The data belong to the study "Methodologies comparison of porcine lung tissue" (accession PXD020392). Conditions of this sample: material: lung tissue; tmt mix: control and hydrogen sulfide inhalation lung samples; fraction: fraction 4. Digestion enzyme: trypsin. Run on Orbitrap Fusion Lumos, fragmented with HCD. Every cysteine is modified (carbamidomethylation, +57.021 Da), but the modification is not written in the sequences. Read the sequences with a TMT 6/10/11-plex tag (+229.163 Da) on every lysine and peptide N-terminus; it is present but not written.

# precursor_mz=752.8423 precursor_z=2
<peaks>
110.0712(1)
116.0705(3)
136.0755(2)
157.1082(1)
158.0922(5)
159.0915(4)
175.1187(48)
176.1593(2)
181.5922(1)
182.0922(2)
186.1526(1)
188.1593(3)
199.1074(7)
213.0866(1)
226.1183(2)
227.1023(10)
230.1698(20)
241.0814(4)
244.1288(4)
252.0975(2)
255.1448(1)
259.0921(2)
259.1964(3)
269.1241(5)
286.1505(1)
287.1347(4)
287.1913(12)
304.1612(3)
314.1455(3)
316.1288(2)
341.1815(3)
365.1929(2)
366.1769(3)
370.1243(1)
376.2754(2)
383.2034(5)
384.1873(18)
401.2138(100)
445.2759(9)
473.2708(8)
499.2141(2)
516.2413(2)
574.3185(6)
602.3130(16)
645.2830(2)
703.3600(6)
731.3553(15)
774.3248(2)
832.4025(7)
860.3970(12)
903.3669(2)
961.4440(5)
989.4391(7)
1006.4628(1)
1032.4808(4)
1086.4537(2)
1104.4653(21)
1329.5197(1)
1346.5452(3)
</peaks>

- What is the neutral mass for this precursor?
  1503.670 Da; that is (m/z − 1.00728) times 2.

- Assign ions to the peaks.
    175.1187 y1+ +R
  304.1612 y2+ +E
  401.2138 y3+ +P
  516.2413 y4+ +D
  645.2830 y5+ +E
  774.3248 y6+ +E
  903.3669 y7+ +E
  287.1913 b1+ +G
  473.2708 b2+ +W
  602.3130 b3+ +E
  731.3553 b4+ +E
  860.3970 b5+ +E
  989.4391 b6+ +E
  1104.4653 b7+ +D
  157.1082 y1-H2O+
  158.0922 y1-NH3+
  286.1505 y2-H2O+
  287.1347 y2-NH3+
  383.2034 y3-H2O+
  384.1873 y3-NH3+
  499.2141 y4-NH3+
  1086.4537 b7-H2O+
  259.1964 a1+
  445.2759 a2+
  574.3185 a3+
  703.3600 a4+
  832.4025 a5+
  961.4440 a6+
  199.1074 internal PE-CO
  213.0866 internal DP
  227.1023 internal PE
  241.0814 internal EE-H2O
  259.0921 internal EE
  316.1288 internal WE
  159.0915 immonium W
  230.1698 whole tag

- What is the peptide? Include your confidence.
  1. GWEEEEDPER (almost certain)

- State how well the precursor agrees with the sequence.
  Compared with the calculated m/z (752.8413), the error amounts to +1.3 ppm.

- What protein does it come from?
  U4/U6.U5 tri-snRNP-associated protein 1 isoform X1 (A0A481CZ23), residues 546 to 555; number of other genes with the same peptide: 7.